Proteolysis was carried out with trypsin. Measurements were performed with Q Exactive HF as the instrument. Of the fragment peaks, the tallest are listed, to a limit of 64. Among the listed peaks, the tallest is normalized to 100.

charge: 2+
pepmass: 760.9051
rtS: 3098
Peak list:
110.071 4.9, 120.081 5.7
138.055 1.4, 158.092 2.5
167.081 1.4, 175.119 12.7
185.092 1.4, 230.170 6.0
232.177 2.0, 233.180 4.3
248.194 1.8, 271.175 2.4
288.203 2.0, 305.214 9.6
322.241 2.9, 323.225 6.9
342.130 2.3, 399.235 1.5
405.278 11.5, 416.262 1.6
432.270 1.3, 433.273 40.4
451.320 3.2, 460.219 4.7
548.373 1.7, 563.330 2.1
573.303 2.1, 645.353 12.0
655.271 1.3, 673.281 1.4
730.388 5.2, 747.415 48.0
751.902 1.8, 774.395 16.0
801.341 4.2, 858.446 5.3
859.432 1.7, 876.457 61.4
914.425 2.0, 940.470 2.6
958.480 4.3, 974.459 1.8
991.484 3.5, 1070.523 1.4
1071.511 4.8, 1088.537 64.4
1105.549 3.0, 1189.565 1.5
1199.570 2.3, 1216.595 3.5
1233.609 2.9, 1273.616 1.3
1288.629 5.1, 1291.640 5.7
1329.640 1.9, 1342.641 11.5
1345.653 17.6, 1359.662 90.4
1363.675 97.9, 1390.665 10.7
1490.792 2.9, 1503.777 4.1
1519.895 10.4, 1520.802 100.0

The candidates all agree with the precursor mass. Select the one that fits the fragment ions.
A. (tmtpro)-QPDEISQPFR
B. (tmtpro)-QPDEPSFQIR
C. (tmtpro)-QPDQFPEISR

(tmtpro)-QPDEPSFQIR, candidate B. Matched b and y ions stand at 8 for A, 14 for B and 6 for C.

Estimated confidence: confident
Fragment assignments:
120.081,imm F
158.092,y1-NH3
167.081,int(PS-H2O)
175.119,y1
185.092,int(PS)
271.175,y2-NH3
288.203,y2
305.214,intact tag
342.130,int(PDE)
399.235,y3-NH3
405.278,a1
416.262,y3
433.273,b1
460.219,int(PSFQ)
563.330,y4
573.303,int(PSFQI)
645.353,b3
673.281,int(PDEPSF)
730.388,y6-NH3
747.415,y6
751.902,precursor-H2O(2+)
774.395,b4
858.446,y7-H2O
859.432,y7-NH3
876.457,y7
940.470,b6-H2O
958.480,b6
974.459,y8-NH3
991.484,y8
1070.523,y9-H2O
1071.511,y9-NH3
1088.537,y9
1105.549,b7
1233.609,b8
1520.802,precursor